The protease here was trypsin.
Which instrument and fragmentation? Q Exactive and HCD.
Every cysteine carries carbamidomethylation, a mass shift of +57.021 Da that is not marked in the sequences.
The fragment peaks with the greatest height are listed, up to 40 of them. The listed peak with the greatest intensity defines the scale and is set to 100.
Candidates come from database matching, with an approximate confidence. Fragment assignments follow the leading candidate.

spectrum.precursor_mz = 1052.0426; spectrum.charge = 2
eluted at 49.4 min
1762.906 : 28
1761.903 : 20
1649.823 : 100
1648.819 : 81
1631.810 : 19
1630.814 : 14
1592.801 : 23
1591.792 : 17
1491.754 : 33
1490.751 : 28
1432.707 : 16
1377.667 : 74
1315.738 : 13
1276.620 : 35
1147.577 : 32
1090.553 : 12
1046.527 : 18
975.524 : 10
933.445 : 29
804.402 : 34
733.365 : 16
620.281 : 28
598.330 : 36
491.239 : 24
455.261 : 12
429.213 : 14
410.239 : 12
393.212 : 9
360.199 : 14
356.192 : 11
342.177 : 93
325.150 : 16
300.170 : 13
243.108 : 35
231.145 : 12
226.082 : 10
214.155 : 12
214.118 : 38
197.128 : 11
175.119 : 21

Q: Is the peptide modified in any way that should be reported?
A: No, nothing to report.

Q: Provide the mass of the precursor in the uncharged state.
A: The m/z less the proton mass (1.00728), all multiplied by 2, is 2102.071 Da.

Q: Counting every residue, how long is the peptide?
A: The peptide has 19 residues.

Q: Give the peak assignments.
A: 175.119 = y1 +R, 360.199 = y3 +AN, 491.239 = y4 +M, 620.281 = y5 +E, 733.365 = y6 +I, 804.402 = y7 +A, 933.445 = y8 +E, 1046.527 = y9 +L, 1147.577 = y10 +T, 1276.620 = y11 +E, 1377.667 = y12 +T, 1490.751 = y13 +L, 1591.792 = y14 +T, 1648.819 = y15 +G, 1761.903 = y16 +I, 214.118 = b2 +VN, 342.177 = b3 +Q, 455.261 = b4 +I, 1630.814 = y15-H2O, 325.150 = b3-NH3, 243.108 = int(NQ), 356.192 = int(NQI), 1491.754 = y13 M+1, 1592.801 = y14 M+1, 1631.810 = y15-H2O M+1, 1649.823 = y15 M+1, 1762.906 = y16 M+1

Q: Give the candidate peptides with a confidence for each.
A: VNQIGTLTETLEAIEMANR (0.99)

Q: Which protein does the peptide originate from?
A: Enolase (eno, L7VLP4, Thermoclostridium stercorarium), residues 347 to 365.

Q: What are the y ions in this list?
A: y1, y3, y4, y5, y6, y7, y8, y9, y10, y11, y12, y13, y14, y15 and y16.